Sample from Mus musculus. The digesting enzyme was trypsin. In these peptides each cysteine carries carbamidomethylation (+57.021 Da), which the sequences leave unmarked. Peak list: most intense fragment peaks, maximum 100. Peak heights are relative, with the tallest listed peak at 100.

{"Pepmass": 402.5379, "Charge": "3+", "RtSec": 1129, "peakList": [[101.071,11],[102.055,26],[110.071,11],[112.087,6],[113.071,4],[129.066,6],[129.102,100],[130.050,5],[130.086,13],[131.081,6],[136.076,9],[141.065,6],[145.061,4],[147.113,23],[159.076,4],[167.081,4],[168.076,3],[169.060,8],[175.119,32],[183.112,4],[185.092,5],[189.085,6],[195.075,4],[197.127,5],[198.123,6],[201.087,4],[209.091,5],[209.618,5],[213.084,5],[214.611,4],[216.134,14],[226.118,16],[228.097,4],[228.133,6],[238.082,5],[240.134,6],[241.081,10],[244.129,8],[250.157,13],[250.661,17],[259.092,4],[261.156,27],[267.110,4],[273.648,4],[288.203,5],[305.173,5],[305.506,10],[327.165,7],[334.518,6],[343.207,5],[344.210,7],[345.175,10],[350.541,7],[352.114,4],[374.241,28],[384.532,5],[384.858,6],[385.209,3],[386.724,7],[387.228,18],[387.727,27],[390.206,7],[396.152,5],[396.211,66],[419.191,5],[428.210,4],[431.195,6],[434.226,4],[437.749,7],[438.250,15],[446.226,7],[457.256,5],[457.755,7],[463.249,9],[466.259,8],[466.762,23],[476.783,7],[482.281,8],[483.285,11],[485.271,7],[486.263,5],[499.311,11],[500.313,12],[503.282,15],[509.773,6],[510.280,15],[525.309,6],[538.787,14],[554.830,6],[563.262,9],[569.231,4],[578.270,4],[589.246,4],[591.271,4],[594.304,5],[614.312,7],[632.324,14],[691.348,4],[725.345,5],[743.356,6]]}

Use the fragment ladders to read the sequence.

The precursor is at m/z 402.5379, its charge is 3+, and its neutral mass is 1204.592 Da.

Here is the y series, read from the C-terminus and starting from water plus a proton (19.018):
y1 147.113: +128.095 = K
y2 261.156: +114.043 = N
y3 374.241: +113.085 = L/I
y4 503.282: +129.041 = E
y5 632.324: +129.042 = E
The last y ion falls 573.28 short of MH+, which corresponds to a gap of unknown composition

The b ladder begins at 1.007 (a proton) and is read from the N-terminus:
b2 216.134: +215.127 = tentatively K + S, order unknown
b3 345.175: +129.041 = E
b4 446.226: +101.051 = T

Given the precursor mass, the b ion at 446.226 and the y ion at 632.324 break bonds that are 128.06 apart: Q

Sequence with mass gaps: {215.127}ETQEELNK. Leu and Ile weigh the same, so both are written L.

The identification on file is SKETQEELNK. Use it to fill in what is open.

SK accounts for the 215.127 gap (calc. 215.127).
Calculated mass 1204.594 Da; observed 1204.592 Da.

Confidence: very high, 99%
Labelled peaks: 129.102 = y1-H2O, 374.241 = y3, 261.156 = y2, 102.055 = imm. E, 147.113 = y1, 503.282 = y4, 216.134 = b2, 632.324 = y5, 130.086 = y1-NH3, 101.071 = imm. Q, 345.175 = b3, 244.129 = y2-NH3, 485.271 = y4-H2O, 446.226 = b4, 327.165 = b3-H2O, 614.312 = y5-H2O, 131.081 = y2 2+, 198.123 = b2-H2O, 743.356 = y6-NH3, 214.611 = b4-H2O 2+, 428.210 = b4-H2O